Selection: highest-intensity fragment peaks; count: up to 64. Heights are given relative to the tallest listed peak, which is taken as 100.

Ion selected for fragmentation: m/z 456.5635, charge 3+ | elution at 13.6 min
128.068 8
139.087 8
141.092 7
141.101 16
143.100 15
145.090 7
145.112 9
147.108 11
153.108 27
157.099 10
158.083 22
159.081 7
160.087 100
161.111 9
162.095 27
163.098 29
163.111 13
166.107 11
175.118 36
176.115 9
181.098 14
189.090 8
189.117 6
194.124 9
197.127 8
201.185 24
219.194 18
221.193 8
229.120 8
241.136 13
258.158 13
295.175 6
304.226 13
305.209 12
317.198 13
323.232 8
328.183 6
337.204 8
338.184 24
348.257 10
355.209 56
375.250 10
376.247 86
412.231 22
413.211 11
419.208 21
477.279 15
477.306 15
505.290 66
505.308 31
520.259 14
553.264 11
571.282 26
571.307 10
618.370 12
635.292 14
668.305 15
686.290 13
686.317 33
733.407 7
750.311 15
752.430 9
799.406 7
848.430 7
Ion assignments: 175.118 = y1; 258.158 = y2-CH4SO; 348.257 = a1; 355.209 = y3-CH4SO; 376.247 = b1; 419.208 = y3; 477.306 = a2; 505.290 = b2; 520.259 = y4; 571.282 = y5-CH4SO; 618.370 = b3; 635.292 = y5; 733.407 = b4; 750.311 = y6; 848.430 = b5
Putative peptide: [iTRAQ8plex]-AELDDTPM[Oxidation]R
Reliability: 99%
Precursor mass error: -1.4 ppm
Cleavages seen: 7 of 8
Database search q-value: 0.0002
Protein's organism: Mus musculus
Stretches of unproven order: P7-M8

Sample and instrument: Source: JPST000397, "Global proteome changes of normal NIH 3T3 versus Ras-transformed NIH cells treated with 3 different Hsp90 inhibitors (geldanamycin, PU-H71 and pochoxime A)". The sample originates from Mus musculus. Experimental condition: material: cultured fibroblast cells; time: 24 h treatment; medium: DMEM with 10% fetal bovine serum; mixed in run: normal NIH-3T3 and Ras-transformed NIH-3T3 cells treated with vehicle (DMSO), geldanamycin, PU-H71 or pochoxime A. The protein sample was treated with trypsin for digestion. Measurements were performed with TripleTOF 5600 as the instrument.